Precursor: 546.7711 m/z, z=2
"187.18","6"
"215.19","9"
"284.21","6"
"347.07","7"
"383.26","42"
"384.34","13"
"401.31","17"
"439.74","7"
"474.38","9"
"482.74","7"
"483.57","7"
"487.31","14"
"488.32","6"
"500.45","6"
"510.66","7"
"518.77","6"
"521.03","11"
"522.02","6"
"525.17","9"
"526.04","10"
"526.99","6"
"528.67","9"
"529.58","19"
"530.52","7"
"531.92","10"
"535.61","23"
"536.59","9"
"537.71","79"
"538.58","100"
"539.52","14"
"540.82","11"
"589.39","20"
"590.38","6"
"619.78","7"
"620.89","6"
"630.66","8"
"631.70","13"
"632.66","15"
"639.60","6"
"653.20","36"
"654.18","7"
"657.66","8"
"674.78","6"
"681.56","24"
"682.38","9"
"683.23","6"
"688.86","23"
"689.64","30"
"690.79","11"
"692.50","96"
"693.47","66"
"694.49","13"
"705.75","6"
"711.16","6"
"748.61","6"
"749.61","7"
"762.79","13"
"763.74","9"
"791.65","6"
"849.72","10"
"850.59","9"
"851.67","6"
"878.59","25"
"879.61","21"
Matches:
#1 DVSVPEQYR 80%
Neutral mass: 1091.528 Da
Identified fragments: 692.50: y5, 791.65: y6 +V, 878.59: y7 +S, 215.19: b2 +DV, 401.31: b4 +SV, 284.21: b3-18, 383.26: b4-18, 187.18: a2, 537.71: precursor-18^2, 384.34: b4-18+i

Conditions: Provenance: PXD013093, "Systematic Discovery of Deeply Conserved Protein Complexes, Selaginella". Species of origin: Selaginella moellendorffii. The peptides come from proteins digested with trypsin. Acquisition was done on Orbitrap Fusion Lumos. Expect fragment mass errors of up to 0.5 m/z.